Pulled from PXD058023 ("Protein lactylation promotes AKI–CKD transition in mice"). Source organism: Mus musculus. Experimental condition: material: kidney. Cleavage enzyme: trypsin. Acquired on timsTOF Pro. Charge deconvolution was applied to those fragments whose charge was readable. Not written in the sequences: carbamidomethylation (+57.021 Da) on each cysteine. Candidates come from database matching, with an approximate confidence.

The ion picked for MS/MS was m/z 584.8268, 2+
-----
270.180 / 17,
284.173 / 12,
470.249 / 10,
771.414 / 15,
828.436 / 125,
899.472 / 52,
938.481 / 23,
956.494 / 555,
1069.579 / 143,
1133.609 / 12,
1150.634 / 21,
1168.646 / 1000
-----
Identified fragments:
1168.65 → prec
956.49 → y8
1069.58 → y9
828.44 → y6
899.47 → y7
938.48 → y8-H2O
270.18 → b3
771.41 → y5
284.17 → y2
470.25 → y3
Best match: VIGAGK[+86.0368]SWHK 90%
PTMs: hydroxyisobutyrylation on K6 | Molecular formula: C54H85N15O14 | Monoisotopic mass: 1167.6400 Da | Matched intensity: 98% | Cleavages seen: 7 of 9 | Protein match: Cysteine and glycine-rich protein 1 (Csrp1, P97315) | Location: 132-141 | Protein's organism: Mus musculus | Precursor neutral mass: 1167.639 Da | Order taken from the database: K6-S7, H9-K10